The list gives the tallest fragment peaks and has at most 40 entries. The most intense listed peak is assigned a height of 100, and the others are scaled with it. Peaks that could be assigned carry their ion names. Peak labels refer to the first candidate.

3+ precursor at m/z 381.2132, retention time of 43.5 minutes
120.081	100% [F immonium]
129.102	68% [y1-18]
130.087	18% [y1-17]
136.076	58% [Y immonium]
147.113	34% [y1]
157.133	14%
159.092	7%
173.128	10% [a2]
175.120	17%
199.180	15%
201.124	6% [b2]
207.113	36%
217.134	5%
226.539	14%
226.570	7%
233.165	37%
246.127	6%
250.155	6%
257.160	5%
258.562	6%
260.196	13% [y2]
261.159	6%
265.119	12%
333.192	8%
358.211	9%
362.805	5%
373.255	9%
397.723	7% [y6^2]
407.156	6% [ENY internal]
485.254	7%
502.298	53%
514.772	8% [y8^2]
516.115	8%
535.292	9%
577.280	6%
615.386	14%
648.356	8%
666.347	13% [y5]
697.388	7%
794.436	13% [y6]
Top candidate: ISFKENYLK - 99%
Modified residues: none
Monoisotopic mass: 1140.6179 Da
Precursor mass error: -0.1 ppm
Matched intensity: 52%
Cleavages seen: 6 of 8
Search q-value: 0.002
Protein match: CoA-binding protein (CBS1_09675, A0ABX5QU45)
Protein positions: 255-263
Precursor neutral mass: 1140.618 Da

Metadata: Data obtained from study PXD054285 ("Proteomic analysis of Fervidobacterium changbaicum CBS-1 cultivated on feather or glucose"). Taxonomy: Fervidobacterium changbaicum. Protease: trypsin. Data acquired on Orbitrap Exploris 480.